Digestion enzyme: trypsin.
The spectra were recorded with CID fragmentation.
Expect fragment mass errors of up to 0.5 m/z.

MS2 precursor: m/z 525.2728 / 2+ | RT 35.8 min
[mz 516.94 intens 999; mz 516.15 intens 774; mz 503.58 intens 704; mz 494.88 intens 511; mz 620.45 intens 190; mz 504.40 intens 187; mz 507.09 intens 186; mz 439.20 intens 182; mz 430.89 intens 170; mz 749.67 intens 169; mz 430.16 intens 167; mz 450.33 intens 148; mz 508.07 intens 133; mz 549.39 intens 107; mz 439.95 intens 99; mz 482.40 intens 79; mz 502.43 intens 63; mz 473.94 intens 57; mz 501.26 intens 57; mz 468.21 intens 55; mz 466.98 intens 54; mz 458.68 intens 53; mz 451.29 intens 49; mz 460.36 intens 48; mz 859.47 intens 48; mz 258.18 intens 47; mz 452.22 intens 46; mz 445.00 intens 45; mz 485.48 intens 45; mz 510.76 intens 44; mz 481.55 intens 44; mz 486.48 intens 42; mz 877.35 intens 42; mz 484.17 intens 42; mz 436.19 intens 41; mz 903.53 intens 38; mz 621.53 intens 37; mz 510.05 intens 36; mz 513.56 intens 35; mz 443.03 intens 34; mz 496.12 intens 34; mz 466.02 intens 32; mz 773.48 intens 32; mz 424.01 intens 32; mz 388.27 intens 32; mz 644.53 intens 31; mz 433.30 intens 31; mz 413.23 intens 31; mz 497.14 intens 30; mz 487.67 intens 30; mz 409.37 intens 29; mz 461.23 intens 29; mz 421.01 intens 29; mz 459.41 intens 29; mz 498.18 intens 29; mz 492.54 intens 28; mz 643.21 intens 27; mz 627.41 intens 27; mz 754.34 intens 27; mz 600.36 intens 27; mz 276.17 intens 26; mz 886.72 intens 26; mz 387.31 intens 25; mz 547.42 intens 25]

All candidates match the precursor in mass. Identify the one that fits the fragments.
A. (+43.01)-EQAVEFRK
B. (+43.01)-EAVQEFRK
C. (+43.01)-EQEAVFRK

C fits best. Matched b and y ion counts: 7 for A, 6 for B and 11 for C.

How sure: highly likely, 90%
Peak labels: {"413.23": "b(3)-NH3", "430.16": "b(3)", "433.30": "y(3)-NH3", "439.20": "y(7)++", "450.33": "y(3)", "451.29": "y(3) isotope", "484.17": "b(4)-NH3", "501.26": "b(4)", "516.15": "parent-H2O++", "549.39": "y(4)", "600.36": "b(5)", "620.45": "y(5)", "621.53": "y(5) isotope", "749.67": "y(6)", "903.53": "b(7)"}